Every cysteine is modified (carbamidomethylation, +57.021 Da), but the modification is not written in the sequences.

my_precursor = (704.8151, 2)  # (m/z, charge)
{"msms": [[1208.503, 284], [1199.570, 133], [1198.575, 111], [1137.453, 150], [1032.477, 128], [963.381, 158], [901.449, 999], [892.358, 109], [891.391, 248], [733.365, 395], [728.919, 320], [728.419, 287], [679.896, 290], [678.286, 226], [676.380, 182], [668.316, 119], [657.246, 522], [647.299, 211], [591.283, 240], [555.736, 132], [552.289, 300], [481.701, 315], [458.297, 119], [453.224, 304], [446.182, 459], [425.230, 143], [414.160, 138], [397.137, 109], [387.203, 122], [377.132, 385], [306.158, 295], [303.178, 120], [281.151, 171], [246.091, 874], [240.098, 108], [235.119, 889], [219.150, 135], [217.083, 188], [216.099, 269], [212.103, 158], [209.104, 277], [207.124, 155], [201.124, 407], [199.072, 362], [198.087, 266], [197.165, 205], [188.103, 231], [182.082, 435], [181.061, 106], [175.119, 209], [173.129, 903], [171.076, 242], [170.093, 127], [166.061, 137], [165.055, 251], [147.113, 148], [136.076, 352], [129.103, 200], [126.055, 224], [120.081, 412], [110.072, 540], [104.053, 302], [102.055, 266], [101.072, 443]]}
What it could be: {"TVADMNVMDEQR": 0.99}
Modified residues: none
Elemental formula: C55H93N17O22S2
Error: +2.4 ppm
Intensity explained: 19%
Residues whose order the peaks leave open: T1-V2, A3-M5, N6-V7, M8-E10
Fragment ions: {"175.119": "y1+", "303.178": "y2+", "678.286": "y5+", "891.391": "y7+", "1208.503": "y10+", "201.124": "b2+", "173.129": "a2+", "101.072": "Imm-Q", "102.055": "Imm-E", "104.053": "Imm-M"}

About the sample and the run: Proteolysis: trypsin. How were the ions fragmented? By HCD.